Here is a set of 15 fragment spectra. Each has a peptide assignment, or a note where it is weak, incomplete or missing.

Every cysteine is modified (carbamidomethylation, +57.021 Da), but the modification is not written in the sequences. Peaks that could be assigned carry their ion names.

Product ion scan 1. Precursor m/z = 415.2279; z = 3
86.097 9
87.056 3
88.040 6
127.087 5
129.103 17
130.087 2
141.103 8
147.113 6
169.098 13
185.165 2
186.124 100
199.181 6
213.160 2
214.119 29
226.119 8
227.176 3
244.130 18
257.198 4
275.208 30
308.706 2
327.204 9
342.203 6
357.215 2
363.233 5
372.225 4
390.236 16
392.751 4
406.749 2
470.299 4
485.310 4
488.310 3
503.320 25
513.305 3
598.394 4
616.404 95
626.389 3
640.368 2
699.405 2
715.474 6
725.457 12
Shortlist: none found

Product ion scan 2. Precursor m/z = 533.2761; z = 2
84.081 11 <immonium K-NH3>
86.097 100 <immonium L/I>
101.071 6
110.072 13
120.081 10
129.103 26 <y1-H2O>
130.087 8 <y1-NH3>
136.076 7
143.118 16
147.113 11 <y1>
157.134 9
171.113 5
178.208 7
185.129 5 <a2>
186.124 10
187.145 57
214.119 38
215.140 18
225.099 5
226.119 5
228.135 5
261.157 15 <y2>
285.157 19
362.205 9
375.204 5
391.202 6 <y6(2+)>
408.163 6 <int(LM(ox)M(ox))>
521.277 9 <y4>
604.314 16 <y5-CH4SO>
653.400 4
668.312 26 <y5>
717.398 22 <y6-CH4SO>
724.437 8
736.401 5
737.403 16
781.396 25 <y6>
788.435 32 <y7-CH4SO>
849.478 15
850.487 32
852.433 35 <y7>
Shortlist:
1. (ac)-GIALM(ox)M(ox)LNK with an M+1 precursor, probable
Modified residues: acetylation on the N-terminus, oxidation on M5 and oxidation on M6

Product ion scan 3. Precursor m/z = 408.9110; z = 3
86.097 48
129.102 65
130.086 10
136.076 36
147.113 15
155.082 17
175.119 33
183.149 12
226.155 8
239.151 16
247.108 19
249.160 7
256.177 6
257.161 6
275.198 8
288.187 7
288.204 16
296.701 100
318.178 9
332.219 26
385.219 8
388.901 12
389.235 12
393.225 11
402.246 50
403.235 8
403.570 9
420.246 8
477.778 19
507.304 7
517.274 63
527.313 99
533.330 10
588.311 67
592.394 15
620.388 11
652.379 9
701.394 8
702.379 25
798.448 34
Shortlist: not identified

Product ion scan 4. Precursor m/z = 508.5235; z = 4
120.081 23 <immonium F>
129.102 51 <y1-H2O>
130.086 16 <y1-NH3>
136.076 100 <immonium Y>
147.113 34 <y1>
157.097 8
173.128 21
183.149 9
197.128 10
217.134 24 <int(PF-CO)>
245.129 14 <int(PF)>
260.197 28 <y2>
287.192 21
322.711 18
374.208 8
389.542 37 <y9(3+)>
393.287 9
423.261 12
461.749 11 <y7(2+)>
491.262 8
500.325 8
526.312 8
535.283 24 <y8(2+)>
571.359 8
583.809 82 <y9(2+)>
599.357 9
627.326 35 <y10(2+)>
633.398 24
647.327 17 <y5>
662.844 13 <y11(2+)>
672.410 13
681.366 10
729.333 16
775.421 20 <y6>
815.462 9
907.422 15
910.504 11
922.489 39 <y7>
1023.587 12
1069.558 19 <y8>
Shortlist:
1. (ac)-M(ox)KIYLASPFFKEEEIK, probable
Modified residues: acetylation on the N-terminus and oxidation on M1

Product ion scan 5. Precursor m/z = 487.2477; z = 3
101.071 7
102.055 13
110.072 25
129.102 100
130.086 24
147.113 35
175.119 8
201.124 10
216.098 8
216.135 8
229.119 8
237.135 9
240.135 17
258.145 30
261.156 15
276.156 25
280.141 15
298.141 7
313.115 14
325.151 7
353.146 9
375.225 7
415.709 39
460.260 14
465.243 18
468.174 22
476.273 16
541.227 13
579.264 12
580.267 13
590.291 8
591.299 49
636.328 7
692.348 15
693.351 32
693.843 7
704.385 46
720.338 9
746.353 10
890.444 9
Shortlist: not identified

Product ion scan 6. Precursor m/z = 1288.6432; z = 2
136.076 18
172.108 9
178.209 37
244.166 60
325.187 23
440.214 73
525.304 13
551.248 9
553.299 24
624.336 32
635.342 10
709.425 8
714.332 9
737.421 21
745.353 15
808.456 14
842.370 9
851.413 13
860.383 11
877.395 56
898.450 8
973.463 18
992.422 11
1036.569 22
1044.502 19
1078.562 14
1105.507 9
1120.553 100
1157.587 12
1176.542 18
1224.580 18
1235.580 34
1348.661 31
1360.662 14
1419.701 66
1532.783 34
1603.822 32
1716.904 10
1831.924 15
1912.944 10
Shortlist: not identified

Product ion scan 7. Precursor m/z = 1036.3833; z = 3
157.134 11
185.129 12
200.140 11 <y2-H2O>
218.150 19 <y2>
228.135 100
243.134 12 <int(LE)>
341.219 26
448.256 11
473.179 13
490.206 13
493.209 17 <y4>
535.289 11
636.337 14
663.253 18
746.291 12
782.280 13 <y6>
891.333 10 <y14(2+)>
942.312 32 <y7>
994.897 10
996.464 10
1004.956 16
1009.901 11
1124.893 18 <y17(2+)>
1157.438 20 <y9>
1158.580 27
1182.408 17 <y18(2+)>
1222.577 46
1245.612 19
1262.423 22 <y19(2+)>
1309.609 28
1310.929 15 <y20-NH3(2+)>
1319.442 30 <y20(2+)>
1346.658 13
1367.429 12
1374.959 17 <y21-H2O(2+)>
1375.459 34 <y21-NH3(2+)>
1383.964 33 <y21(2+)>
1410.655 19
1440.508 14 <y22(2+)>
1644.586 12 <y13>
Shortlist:
1. (ac)-ALLENCDCFCHDENESKCCECDAK with an M+1 precursor, secure
Modified residues: acetylation on the N-terminus

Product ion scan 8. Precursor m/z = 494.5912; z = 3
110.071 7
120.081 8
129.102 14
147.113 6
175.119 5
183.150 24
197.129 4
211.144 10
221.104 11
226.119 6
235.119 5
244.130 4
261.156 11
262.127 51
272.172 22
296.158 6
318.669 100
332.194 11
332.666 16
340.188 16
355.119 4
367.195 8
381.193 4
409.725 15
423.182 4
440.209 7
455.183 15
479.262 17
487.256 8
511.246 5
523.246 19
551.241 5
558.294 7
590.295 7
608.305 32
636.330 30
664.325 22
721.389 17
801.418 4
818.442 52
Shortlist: no confident match

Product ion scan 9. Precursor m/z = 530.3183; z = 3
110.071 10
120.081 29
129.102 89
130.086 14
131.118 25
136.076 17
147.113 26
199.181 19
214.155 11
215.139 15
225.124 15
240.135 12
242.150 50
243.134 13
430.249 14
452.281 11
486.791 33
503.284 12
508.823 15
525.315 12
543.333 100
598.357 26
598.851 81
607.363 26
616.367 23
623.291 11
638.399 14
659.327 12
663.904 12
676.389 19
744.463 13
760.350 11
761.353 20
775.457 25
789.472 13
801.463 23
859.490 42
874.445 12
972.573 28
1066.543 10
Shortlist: no reliable match

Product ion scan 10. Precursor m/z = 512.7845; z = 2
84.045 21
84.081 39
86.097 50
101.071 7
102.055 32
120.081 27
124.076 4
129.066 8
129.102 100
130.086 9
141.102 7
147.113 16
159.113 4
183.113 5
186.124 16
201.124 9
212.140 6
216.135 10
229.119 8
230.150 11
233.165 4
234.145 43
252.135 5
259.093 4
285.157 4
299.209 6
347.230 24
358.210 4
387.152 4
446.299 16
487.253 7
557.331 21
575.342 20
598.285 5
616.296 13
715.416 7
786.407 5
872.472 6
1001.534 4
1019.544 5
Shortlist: unknown

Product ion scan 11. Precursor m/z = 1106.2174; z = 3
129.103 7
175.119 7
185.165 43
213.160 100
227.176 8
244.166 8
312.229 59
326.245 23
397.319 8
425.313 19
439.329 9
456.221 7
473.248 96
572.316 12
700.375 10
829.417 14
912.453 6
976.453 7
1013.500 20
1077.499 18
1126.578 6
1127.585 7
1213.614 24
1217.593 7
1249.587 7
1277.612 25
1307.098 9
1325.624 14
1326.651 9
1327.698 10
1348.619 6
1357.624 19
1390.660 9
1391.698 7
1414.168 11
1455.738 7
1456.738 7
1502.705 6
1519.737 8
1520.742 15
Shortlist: none found

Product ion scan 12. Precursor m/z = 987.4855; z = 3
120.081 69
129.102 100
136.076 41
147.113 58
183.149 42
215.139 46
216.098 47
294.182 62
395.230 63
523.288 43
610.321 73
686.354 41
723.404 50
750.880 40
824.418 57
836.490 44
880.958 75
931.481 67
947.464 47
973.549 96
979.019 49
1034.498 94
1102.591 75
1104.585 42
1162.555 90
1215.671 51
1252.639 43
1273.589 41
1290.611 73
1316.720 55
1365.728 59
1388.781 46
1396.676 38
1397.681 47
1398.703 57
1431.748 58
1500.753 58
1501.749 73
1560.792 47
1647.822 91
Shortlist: not identified

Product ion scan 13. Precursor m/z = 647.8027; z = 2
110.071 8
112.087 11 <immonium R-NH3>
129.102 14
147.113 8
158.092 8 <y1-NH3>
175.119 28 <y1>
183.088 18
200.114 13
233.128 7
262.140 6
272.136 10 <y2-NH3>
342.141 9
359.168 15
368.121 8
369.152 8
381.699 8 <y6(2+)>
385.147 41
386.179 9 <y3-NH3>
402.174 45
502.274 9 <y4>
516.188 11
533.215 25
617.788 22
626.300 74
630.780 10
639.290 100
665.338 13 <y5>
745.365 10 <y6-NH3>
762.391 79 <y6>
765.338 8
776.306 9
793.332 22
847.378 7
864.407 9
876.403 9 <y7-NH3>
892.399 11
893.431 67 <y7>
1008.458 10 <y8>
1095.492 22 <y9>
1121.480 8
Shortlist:
1. (ac)-RSDMPYVNNR with an M+1 precursor, probable
Modified residues: acetylation on the N-terminus

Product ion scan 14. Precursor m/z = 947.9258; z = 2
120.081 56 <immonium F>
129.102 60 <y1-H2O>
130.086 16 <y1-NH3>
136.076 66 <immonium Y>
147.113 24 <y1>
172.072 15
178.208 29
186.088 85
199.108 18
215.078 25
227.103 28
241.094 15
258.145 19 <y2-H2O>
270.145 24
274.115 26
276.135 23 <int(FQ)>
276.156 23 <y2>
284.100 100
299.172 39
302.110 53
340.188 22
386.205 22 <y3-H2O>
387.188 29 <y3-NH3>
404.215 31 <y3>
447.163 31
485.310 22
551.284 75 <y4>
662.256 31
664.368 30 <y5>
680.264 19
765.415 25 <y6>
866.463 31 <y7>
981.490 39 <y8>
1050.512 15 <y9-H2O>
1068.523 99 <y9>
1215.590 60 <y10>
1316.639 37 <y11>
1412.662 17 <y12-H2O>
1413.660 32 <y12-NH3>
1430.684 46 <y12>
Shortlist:
1. (ac)-GN(deam)SYNTFSDTTLFQEK, secure
Modified residues: acetylation on the N-terminus and deamidation on N2

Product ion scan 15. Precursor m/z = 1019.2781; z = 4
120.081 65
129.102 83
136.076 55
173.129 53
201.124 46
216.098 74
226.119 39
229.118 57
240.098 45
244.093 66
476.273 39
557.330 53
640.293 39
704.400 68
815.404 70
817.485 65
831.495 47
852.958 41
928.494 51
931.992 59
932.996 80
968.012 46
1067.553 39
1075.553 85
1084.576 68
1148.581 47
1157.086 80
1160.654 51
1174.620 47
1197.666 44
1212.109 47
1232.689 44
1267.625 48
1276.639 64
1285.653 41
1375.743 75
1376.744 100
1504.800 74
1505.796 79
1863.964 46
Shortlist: not identified

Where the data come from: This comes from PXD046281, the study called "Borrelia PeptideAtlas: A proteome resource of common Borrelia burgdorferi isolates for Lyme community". Species: Borreliella burgdorferi. Cultured spirochetes; membrane proteins enriched by surface biotinylation, total proteome fractionated by high pH reversed-phase chromatography; tryptic digests analysed by LC-MS/MS (Q Exactive and other instruments).